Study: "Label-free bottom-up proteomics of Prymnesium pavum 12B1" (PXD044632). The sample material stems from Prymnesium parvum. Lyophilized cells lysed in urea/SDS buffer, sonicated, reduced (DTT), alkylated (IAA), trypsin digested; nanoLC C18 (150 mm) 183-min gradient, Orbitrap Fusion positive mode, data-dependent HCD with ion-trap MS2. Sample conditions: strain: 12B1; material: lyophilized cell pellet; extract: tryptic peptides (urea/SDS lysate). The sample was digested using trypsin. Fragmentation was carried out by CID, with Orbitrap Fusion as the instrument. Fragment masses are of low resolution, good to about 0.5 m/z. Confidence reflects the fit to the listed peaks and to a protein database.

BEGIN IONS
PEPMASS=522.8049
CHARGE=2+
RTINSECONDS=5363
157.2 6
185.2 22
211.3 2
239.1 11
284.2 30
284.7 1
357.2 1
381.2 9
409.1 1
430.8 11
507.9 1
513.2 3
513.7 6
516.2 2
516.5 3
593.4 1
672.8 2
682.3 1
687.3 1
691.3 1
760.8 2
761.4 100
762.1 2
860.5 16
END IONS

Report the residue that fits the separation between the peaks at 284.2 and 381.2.
The distance between the peaks is 97.0, which fits the residue mass of proline (P), 97.1.

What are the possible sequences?
ALVPAALFDK
Posterior probability: 99%

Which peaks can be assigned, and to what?
y7	761.4
y8	860.5
y8^2	430.8
b2	185.2
b3	284.2
b4	381.2
a2	157.2
parent-18^2	513.7